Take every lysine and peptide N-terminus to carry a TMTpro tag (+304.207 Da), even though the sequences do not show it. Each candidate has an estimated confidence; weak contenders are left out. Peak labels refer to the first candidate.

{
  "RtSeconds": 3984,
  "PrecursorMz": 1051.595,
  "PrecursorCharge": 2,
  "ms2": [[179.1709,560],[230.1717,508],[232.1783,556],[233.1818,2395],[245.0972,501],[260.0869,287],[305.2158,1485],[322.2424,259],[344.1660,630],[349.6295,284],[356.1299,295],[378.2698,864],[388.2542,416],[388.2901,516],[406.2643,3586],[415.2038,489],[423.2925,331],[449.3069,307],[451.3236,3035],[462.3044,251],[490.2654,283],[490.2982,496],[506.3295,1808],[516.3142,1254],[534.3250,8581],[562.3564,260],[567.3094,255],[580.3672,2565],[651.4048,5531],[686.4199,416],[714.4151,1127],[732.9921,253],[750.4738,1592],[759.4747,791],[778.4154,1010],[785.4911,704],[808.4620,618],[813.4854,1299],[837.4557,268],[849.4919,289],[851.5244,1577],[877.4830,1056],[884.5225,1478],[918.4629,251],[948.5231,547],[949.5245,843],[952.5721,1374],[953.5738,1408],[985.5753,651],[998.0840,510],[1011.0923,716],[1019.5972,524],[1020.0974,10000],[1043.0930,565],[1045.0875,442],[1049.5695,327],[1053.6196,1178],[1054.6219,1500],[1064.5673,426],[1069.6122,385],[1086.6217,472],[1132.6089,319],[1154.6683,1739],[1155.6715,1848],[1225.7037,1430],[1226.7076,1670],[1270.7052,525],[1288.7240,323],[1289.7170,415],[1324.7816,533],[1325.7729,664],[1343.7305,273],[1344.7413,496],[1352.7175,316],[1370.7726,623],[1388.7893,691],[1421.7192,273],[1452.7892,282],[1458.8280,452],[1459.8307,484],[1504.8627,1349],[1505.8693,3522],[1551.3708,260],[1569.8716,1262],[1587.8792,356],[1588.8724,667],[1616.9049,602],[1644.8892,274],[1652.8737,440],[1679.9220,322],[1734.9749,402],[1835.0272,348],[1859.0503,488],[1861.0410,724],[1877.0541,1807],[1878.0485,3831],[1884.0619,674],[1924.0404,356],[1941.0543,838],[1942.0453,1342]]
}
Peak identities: whole tag = 305.2158, int PM(ox)V = 344.1660, a1 = 378.2698, b1 = 406.2643, int PM(ox)VA = 415.2038, y1 = 451.3236, a2 = 506.3295, b2-18 = 516.3142, b2 = 534.3250, y2-18 = 562.3564, y2 = 580.3672, y3 = 651.4048, b4-64 = 714.4151, y4 = 750.4738, b4 = 778.4154, b5-64 = 813.4854, a5 = 849.4919, y5 = 851.5244, b5 = 877.4830, b6-64 = 884.5225, b6 = 948.5231, y6 = 952.5721, y6 isotope = 953.5738, b7-64 = 985.5753, precursor-64^2 = 1019.5972, b7 = 1049.5695, y7 = 1053.6196, y7 isotope = 1054.6219, b8-64 = 1086.6217, b8-18 = 1132.6089, y8 = 1154.6683, y8 isotope = 1155.6715, y9 = 1225.7037, y9 isotope = 1226.7076, b10-64 = 1288.7240, b10-64 isotope = 1289.7170, y10 = 1324.7816, b10 = 1352.7175, b12-64 = 1458.8280, b12-64 isotope = 1459.8307, y12-64 = 1504.8627
Sequence: TQPM(ox)VATTTTVAEK, probability 99%
Mods: oxidation on M4
Elemental formula: C78[13C]14H158N18[15N]4O30S
Calculated mass: 2101.1586 Da
Bonds covered: 12 of 13
Source protein: Methyl-CpG-binding protein 2 (Mecp2, Q9Z2D6)
Residues: 434-447
Measured neutral mass: 2101.175 Da

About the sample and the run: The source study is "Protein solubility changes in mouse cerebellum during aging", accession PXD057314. Sample: Mus musculus. The study examines how protein solubility in mouse cerebellum changes with age, profiling soluble and insoluble (insolubilome) tissue fractions. Samples were pooled in one 18-plex TMT set, and each run is one basic pH reverse phase fraction of that pooled mix. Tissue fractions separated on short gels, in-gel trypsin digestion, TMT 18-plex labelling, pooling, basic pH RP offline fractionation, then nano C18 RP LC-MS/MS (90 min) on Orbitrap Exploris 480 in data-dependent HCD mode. Sample conditions: run type: fraction series; material: cerebellum; fraction: 64. The protease used was trypsin. Peptides were fragmented with HCD and the spectra were recorded on Orbitrap Exploris 480.